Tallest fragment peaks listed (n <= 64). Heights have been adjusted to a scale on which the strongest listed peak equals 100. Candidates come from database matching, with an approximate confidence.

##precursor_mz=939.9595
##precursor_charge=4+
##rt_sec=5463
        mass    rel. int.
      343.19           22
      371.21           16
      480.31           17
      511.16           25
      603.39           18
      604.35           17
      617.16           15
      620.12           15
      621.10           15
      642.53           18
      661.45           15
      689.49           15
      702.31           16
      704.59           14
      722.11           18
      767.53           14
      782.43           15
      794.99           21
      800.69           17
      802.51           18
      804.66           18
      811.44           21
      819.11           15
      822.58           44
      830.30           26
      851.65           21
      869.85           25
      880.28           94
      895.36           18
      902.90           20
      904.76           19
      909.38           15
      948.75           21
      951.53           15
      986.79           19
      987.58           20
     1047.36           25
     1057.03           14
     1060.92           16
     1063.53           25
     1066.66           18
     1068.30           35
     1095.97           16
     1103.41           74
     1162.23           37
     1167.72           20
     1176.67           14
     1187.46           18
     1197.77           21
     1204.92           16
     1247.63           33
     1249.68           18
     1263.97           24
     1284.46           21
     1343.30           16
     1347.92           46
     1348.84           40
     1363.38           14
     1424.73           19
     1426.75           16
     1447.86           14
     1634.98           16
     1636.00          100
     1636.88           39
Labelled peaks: 869.85 is y7; 1197.77 is y10 +TNL; 794.99 is y13(2+) +FED; 880.28 is y15(2+) +GL; 1103.41 is y19(2+); 1167.72 is y20(2+) +E; 1247.63 is y21(2+) +C[Carbamidomethyl]; 1347.92 is y23(2+) +EA; 822.58 is b8; 1063.53 is b10 +LQ; 603.39 is b6-NH3; 851.65 is y7-H2O or y14(2+)
First choice: FQSSAVMALQEAC[Carbamidomethyl]EAYLVGLFEDTNLC[Propionamide]AIHAKR
Confidence: less likely, 35%
Other possibilities: something unlisted, more likely than not, 65%
Precursor neutral mass: 3755.809 Da

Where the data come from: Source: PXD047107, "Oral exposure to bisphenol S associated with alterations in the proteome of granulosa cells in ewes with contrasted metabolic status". organism=Ovis aries. Experimental condition: strain: Ile-de-France; material: granulosa cells from preovulatory follicles; fraction: gel band 4. Proteins were cut into peptides with trypsin. Note that the instrument was LTQ Orbitrap Velos. MS2 resolution: low (0.5 m/z tolerance).